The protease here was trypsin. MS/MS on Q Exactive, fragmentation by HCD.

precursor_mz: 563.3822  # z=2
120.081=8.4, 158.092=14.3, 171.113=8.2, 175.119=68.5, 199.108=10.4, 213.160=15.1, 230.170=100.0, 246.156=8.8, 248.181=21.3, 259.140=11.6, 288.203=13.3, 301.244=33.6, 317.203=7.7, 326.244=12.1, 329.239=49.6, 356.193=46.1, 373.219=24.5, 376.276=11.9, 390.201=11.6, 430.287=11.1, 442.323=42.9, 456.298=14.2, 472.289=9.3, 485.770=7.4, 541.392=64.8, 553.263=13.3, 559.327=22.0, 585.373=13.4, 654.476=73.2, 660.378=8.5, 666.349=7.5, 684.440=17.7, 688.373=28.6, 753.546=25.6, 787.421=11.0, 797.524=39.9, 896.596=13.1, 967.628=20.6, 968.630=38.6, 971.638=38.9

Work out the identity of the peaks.
175.119,y1
373.219,y3
472.289,y4
585.373,y5
684.440,y6
797.524,y7
329.239,b1
442.323,b2
541.392,b3
654.476,b4
753.546,b5
158.092,y1-NH3
259.140,y2-NH3
356.193,y3-NH3
301.244,a1
171.113,int(PT-CO)
199.108,int(PT)
213.160,int(LV)
326.244,int(LVL)
230.170,tag ion

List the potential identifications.
(+229.16)-VLVLVPTR - 0.99

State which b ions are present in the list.
b1, b2, b3, b4 and b5.

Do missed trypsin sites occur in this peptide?
Missed sites: 0.